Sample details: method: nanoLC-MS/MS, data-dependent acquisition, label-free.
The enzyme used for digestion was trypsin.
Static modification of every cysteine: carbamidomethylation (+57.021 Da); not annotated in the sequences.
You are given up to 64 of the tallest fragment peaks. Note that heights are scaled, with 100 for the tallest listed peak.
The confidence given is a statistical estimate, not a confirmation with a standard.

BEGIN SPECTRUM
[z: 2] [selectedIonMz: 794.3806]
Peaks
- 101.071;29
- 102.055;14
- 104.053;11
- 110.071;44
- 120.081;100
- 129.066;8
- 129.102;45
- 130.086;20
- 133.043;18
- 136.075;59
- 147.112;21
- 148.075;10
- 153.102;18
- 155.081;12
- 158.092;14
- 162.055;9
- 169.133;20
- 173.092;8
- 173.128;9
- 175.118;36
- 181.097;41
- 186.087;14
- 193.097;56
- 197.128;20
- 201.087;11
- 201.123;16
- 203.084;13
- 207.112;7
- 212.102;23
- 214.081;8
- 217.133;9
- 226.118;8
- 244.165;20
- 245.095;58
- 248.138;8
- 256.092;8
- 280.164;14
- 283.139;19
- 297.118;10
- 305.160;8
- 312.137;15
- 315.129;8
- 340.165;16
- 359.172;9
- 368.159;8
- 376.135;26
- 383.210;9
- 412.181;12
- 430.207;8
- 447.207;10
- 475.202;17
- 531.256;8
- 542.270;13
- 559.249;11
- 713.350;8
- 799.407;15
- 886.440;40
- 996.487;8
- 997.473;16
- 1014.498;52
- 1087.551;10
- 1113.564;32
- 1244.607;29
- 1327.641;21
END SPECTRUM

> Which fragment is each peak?
175.118 y1; 542.270 y4; 799.407 y7; 886.440 y8; 1014.498 y9; 1113.564 y10; 1244.607 y11; 197.128 b2; 475.202 b4; 158.092 y1-NH3; 305.160 y2-NH3; 996.487 y9-H2O; 997.473 y9-NH3; 1327.641 y12-CH4SO; 280.164 b3-CH4SO; 169.133 a2; 447.207 a4; 359.172 internal MVQ; 368.159 internal GYF; 376.135 internal PM[Oxidation]M; 101.071 immonium Q; 104.053 immonium M; 120.081 immonium F; 136.075 immonium Y

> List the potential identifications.
VPM[Oxidation]MVQSGSIGYFR
Posterior probability: 85%

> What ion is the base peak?
The peak at m/z 120.081 comes from immonium F, that is, the immonium ion of phenylalanine.

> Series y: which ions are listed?
y1, y4, y7, y8, y9, y10 and y11.

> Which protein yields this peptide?
Corticosteroid-binding globulin (Serpina6, P31211), residues 223 to 236.

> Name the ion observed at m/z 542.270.
The peak at m/z 542.270 is y4: the last 4 residues (GYFR), charge 1+.